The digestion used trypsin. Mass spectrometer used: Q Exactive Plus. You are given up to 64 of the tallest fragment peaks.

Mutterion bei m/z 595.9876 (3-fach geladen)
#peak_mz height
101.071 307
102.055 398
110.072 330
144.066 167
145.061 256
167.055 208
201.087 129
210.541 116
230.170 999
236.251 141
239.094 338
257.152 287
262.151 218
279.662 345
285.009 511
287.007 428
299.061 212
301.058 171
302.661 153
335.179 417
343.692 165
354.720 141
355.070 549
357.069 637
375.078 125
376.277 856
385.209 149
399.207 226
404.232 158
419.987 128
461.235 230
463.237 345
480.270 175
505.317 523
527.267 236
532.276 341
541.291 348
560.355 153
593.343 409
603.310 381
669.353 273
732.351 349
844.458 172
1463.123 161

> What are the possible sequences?
[+229.1629]-SSHQQQQEVEK[+229.1629], very strong

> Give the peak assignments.
101.071,immonium Q
102.055,immonium E
110.072,immonium H
230.170,tag ion
335.179,b_4++
376.277,y_1
399.207,b_5++
404.232,b_2
463.237,b_6++
505.317,y_2
527.267,b_7++
541.291,b_3
669.353,b_4
844.458,y_5-NH3

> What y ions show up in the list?
y1 and y2.

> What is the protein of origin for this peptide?
Neuronal pentraxin receptor (NPTXR, A0A8P0TMK2), residues 432 to 442; it is shared, with other genes numbering 1.